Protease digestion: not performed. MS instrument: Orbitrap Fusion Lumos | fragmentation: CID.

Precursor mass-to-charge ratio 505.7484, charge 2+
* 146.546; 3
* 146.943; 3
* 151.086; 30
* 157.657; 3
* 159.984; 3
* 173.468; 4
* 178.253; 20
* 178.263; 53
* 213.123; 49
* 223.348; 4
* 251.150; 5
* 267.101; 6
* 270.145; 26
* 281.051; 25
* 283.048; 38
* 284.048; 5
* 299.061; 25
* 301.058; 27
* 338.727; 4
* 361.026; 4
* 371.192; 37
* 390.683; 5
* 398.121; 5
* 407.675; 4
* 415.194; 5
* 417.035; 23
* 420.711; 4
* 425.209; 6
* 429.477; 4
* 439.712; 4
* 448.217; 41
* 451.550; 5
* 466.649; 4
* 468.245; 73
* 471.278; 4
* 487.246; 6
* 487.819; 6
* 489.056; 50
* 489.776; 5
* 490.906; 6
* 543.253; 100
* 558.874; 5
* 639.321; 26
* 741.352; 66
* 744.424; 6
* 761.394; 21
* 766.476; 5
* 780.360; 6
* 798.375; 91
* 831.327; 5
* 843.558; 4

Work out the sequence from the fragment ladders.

Taking the precursor at m/z 505.7484 with its charge of 2+, we get a neutral mass of 1009.482 Da.

Start at 19.018 (water plus a proton) and follow the y series from the C-terminus:
y2 213.123: +194.105 = tentatively P + P
y3 270.145: +57.022 = G
y4 371.192: +101.047 = T
y5 468.245: +97.053 = P
From the last y ion up to MH+: 542.24 = a stretch of undetermined residues

b ladder, read from the N-terminal end, beginning with a proton (1.007):
b(n) 415.194: +414.187 = a stretch of undetermined residues
b(n) 543.253: +128.059 = Q
b(n) 741.352: +198.099 = a gap (could be P + T, in either order)
b(n) 798.375: +57.023 = G
Step from the last b ion to MH+ less water: 194.10 = tentatively P + P

The steps fix (414.187 Da)QPTG(194.105 Da), where a mass stands for residues that they leave open.

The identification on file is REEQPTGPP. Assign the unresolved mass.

- REE: calculated 414.186, observed 414.187
- PP: calculated 194.106, observed 194.105
Total: 1009.483 Da calculated, 1009.482 Da from the precursor.

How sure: firm
Fragment assignments: 213.123 (y2+), 270.145 (y3+), 371.192 (y4+), 390.683 (b7-H2O++), 415.194 (b3+), 448.217 (b8++), 468.245 (y5+), 543.253 (b4+), 741.352 (b6+), 780.360 (b7-H2O+), 798.375 (b7+)